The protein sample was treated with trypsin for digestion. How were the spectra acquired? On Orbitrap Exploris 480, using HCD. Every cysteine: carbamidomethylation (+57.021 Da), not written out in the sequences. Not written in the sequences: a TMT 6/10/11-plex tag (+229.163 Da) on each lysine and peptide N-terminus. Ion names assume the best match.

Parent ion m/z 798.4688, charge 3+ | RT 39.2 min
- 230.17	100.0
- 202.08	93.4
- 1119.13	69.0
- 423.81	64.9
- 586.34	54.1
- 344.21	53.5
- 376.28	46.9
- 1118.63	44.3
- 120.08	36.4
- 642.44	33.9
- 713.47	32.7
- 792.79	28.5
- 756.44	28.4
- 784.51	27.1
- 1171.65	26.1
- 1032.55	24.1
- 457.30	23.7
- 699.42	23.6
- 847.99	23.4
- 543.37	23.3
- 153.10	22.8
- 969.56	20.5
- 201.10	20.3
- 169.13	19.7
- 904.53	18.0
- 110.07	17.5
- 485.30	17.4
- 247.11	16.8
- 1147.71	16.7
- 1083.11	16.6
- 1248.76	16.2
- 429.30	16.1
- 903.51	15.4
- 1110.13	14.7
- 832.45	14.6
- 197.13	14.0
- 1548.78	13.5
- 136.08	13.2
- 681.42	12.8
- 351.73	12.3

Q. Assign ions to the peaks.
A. 120.08 = F immonium, 230.17 = whole tag, 344.21 = b1+, 376.28 = y1+, 423.81 = y3++, 429.30 = a2+, 457.30 = b2+, 586.34 = b3+, 681.42 = y8++, 699.42 = b4+, 756.44 = b5+, 792.79 = precursor-NH3+++, 847.99 = y11++, 903.51 = b6+, 904.53 = y12++, 1032.55 = b7+, 1147.71 = y6+, 1248.76 = y7+

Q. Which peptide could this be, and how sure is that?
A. NIEIGFEITGEDKLK (confident)

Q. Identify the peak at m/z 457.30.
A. m/z 457.30 = b2+; the first 2 residues (NI), charge 1+.

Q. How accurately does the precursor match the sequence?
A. The m/z should be 798.4680 in theory, so the error is +1.0 ppm.